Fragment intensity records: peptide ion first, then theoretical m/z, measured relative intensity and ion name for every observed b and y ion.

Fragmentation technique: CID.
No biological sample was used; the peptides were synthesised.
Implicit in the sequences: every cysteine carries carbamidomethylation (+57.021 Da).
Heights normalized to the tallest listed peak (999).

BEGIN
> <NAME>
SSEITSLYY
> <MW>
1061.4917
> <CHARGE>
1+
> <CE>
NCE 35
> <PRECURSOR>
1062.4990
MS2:
304.114  11 "b3"; 345.145  14 "y2"; 417.198  21 "b4"; 458.229  10 "y3"; 518.246  60 "b5"; 545.261  16 "y4"; 605.278  89 "b6"; 646.308  77 "y5";
718.362  490 "b7"; 759.392  27 "y6"; 881.425  999 "b8"; 888.435  11 "y7"
END

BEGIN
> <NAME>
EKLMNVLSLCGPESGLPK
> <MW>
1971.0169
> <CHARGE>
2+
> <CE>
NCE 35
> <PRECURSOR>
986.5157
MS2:
357.250  37 "y3"; 371.229  135 "b3"; 414.271  101 "y4"; 501.303  134 "y5"; 502.269  115 "b4"; 529.271  17 "y10(2+)"; 616.312  30 "b5"; 623.320  30 "b11(2+)";
629.329  29 "y12(2+)"; 630.346  42 "y6"; 715.381  151 "b6"; 727.398  162 "y7"; 736.368  54 "b13(2+)"; 779.884  32 "b14(2+)"; 784.420  695 "y8"; 801.405  85 "y15(2+)";
808.395  67 "b15(2+)"; 828.465  255 "b7"; 913.463  42 "b17(2+)"; 915.497  203 "b8"; 944.451  707 "y9"; 1028.581  254 "b9"; 1057.535  380 "y10"; 1144.567  999 "y11";
1188.612  278 "b10"; 1245.633  57 "b11"; 1257.651  893 "y12"; 1342.686  9 "b12"; 1356.719  215 "y13"; 1470.762  193 "y14"; 1471.728  377 "b13"; 1558.760  34 "b14";
1601.803  150 "y15"; 1615.782  49 "b15"; 1714.887  121 "y16"; 1728.866  276 "b16"; 1825.919  2 "b17"; 1842.982  3 "y17"
END

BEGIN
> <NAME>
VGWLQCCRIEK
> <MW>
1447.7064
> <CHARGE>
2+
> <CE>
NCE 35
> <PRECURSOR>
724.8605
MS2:
276.155  92 "y2"; 343.176  486 "b3"; 353.189  35 "y5(2+)"; 389.239  92 "y3"; 433.205  22 "y6(2+)"; 456.261  250 "b4"; 497.234  108 "y7(2+)"; 530.744  105 "b8(2+)";
545.341  285 "y4"; 553.776  379 "y8(2+)"; 584.319  125 "b5"; 587.286  59 "b9(2+)"; 646.816  627 "y9(2+)"; 651.808  322 "b10(2+)"; 675.326  921 "y10(2+)"; 705.371  356 "y5";
744.350  61 "b6"; 865.402  876 "y6"; 904.380  80 "b7"; 993.460  999 "y7"; 1060.482  252 "b8"; 1106.545  418 "y8"; 1173.566  506 "b9"; 1292.624  47 "y9";
1302.608  629 "b10"; 1349.645  19 "y10"
END

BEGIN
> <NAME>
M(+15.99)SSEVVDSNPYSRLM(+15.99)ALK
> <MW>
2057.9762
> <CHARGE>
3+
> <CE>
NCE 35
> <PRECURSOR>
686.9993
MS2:
235.075  134 "b2"; 260.197  16 "y2"; 296.180  22 "y5(2+)"; 322.107  49 "b3"; 331.234  22 "y3"; 374.231  28 "y6(2+)"; 451.149  113 "b4"; 478.269  27 "y4";
499.279  31 "y8(2+)"; 547.805  103 "y9(2+)"; 550.218  117 "b5"; 591.353  70 "y5"; 604.826  151 "y10(2+)"; 648.342  462 "y11(2+)"; 649.286  161 "b6"; 705.856  496 "y12(2+)";
734.822  29 "b13(2+)"; 747.455  39 "y6"; 755.390  999 "y13(2+)"; 764.313  55 "b7"; 791.364  16 "b14(2+)"; 804.924  619 "y14(2+)"; 834.487  47 "y7"; 851.345  24 "b8";
864.882  48 "b15(2+)"; 869.446  718 "y15(2+)"; 900.401  108 "b16(2+)"; 912.962  903 "y16(2+)"; 956.478  251 "y17(2+)"; 956.943  251 "b17(2+)"; 965.388  56 "b9"; 997.550  7 "y8";
1062.441  7 "b10"; 1094.603  20 "y9"; 1208.646  12 "y10"; 1225.504  34 "b11"; 1295.678  4 "y11"; 1410.705  2 "y12"
END

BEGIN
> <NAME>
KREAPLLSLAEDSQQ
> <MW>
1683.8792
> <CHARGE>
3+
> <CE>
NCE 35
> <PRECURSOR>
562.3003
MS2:
243.145  4 "b4(2+)"; 275.135  14 "y2"; 285.203  1 "b2"; 291.672  1 "b5(2+)"; 348.214  26 "b6(2+)"; 362.167  9 "y3"; 404.756  101 "b7(2+)"; 414.246  1 "b3";
448.272  46 "b8(2+)"; 477.194  20 "y4"; 485.283  5 "b4"; 504.814  88 "b9(2+)"; 540.332  130 "b10(2+)"; 582.336  1 "b5"; 604.854  69 "b11(2+)"; 606.237  28 "y5";
662.367  183 "b12(2+)"; 677.274  34 "y6"; 695.420  5 "b6"; 705.883  149 "b13(2+)"; 769.912  999 "b14(2+)"; 778.899  13 "y14(2+)"; 790.358  13 "y7"; 808.504  4 "b7";
877.390  31 "y8"; 895.536  1 "b8"; 990.474  4 "y9"; 1008.620  1 "b9"; 1079.657  1 "b10"; 1103.558  1 "y10"; 1200.611  1 "y11"; 1208.700  1 "b11";
1323.727  1 "b12"; 1410.759  1 "b13"
END

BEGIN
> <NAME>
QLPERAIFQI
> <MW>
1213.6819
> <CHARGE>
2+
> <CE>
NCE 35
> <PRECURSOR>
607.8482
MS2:
242.150  372 "b2"; 260.160  158 "y2"; 339.203  12 "b3"; 348.195  2 "b6(2+)"; 374.229  3 "y6(2+)"; 407.229  431 "y3"; 468.245  11 "b4"; 478.272  128 "b8(2+)";
487.277  485 "y8(2+)"; 520.313  68 "y4"; 542.301  999 "b9(2+)"; 543.819  39 "y9(2+)"; 624.346  25 "b5"; 695.383  53 "b6"; 747.451  38 "y6"; 808.468  463 "b7";
876.494  13 "y7"; 955.536  275 "b8"; 973.547  950 "y8"; 1083.595  12 "b9"; 1086.631  2 "y9"
END

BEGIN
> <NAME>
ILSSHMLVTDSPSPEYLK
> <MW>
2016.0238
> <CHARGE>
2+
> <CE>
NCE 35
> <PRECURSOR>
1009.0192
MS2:
314.207  3 "b3"; 401.239  5 "b4"; 423.260  53 "y3"; 518.253  4 "y9(2+)"; 538.298  100 "b5"; 549.287  4 "b10(2+)"; 552.303  33 "y4"; 568.777  24 "y10(2+)";
592.803  4 "b11(2+)"; 618.311  3 "y11(2+)"; 641.329  40 "b12(2+)"; 649.356  210 "y5"; 669.339  300 "b6"; 684.845  3 "b13(2+)"; 733.371  12 "b14(2+)"; 736.388  50 "y6";
740.374  10 "y13(2+)"; 782.423  320 "b7"; 797.893  14 "b15(2+)"; 833.440  340 "y7"; 852.419  86 "y15(2+)"; 881.491  610 "b8"; 920.472  846 "y8"; 982.539  153 "b9";
1035.499  259 "y9"; 1097.566  519 "b10"; 1136.547  999 "y10"; 1184.598  213 "b11"; 1235.615  563 "y11"; 1281.651  15 "b12"; 1348.699  543 "y12"; 1368.683  140 "b13";
1465.736  3 "b14"; 1479.740  310 "y13"; 1594.778  63 "b15"; 1616.799  38 "y14"; 1703.831  6 "y15"; 1757.841  48 "b16"; 1790.863  20 "y16"; 1870.926  34 "b17"
END